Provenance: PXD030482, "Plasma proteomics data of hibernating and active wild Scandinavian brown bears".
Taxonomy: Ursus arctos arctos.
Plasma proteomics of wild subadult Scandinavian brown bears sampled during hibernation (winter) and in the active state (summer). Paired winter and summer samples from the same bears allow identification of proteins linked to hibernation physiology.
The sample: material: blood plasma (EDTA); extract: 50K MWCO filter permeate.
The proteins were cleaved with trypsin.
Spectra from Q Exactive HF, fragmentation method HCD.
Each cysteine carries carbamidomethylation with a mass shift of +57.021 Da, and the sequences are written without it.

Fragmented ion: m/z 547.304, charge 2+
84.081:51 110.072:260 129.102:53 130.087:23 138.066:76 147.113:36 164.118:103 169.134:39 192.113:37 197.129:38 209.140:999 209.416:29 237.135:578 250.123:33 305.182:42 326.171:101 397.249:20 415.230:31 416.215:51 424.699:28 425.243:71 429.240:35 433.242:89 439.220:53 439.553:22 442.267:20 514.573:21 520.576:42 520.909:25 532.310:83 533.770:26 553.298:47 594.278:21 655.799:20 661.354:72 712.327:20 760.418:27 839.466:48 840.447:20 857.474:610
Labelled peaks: y1+ 147.113 | y3+ 305.182 | y4+ 433.242 | y5+ 532.310 | y7+ 760.418 | y8+ 857.474 | y8++ 429.240 | b2+ 237.135 | y1-H2O+ 129.102 | y1-NH3+ 130.087 | y4-H2O+ 415.230 | y4-NH3+ 416.215 | y8-H2O+ 839.466 | y8-NH3+ 840.447 | a2+ 209.140 | int. VP-CO 169.134 | int. VP 197.129 | int. PVE 326.171 | int. VPVE 425.243 | int. PVEVQ 553.298 | imm K-NH3 84.081 | imm H 110.072
Call: HVPVEVQGTK
Confidence: 99%
Modifications: none
Molecular formula: C48H80N14O15
Monoisotopic mass: 1092.5928 Da
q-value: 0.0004
Measured neutral mass: 1092.593 Da
Order not shown by the fragments: H1-V2, V4-E5, G8-T9